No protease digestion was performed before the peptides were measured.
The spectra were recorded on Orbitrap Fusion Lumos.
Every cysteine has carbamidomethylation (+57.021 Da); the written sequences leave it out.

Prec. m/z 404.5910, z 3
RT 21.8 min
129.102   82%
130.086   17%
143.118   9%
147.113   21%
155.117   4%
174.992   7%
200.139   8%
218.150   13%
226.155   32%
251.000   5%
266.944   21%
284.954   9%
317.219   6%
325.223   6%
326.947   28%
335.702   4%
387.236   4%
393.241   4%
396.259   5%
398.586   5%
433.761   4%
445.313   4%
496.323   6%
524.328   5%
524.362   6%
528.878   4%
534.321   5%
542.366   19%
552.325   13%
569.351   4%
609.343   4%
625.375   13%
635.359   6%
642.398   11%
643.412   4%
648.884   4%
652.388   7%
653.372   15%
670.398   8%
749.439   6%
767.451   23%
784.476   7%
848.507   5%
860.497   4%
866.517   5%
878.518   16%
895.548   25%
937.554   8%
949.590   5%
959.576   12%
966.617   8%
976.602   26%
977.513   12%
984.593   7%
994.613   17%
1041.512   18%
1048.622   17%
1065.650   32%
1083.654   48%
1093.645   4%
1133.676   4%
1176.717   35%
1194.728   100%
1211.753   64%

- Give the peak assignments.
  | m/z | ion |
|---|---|
| 129.102 | y1-H2O |
| 130.086 | y1-NH3 |
| 147.113 | y1 |
| 200.139 | y2-H2O |
| 218.150 | y2 |
| 317.219 | y3 |
| 325.223 | internal PKV |
| 335.702 | b6 2+ |
| 396.259 | internal PKVA |
| 398.586 | prec-H2O 3+ |
| 445.313 | y4 |
| 524.328 | b10-H2O 2+ |
| 542.366 | y5 |
| 552.325 | b5-NH3 |
| 569.351 | b5 |
| 643.412 | y6 |
| 652.388 | b6-H2O |
| 653.372 | b6-NH3 |
| 670.398 | b6 |
| 749.439 | b7-H2O |
| 767.451 | b7 |
| 878.518 | b8-NH3 |
| 895.548 | b8 |
| 966.617 | a9 |
| 976.602 | b9-H2O |
| 984.593 | y9 |
| 994.613 | b9 |
| 1048.622 | b10-NH3 |
| 1065.650 | b10 |
| 1083.654 | y10 |
| 1211.753 | prec |

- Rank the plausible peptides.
  KVRGQTPKVAK
Posterior probability: 0.99

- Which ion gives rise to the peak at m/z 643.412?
  That's y6 at m/z 643.412, in other words the last 6 residues (TPKVAK), charge 1+.

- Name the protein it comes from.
  Ubiquitin-like FUBI-ribosomal protein eS30 fusion protein (FAU, P62861), residues 85 to 95.

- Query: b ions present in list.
  b5, b6, b7, b8, b9 and b10.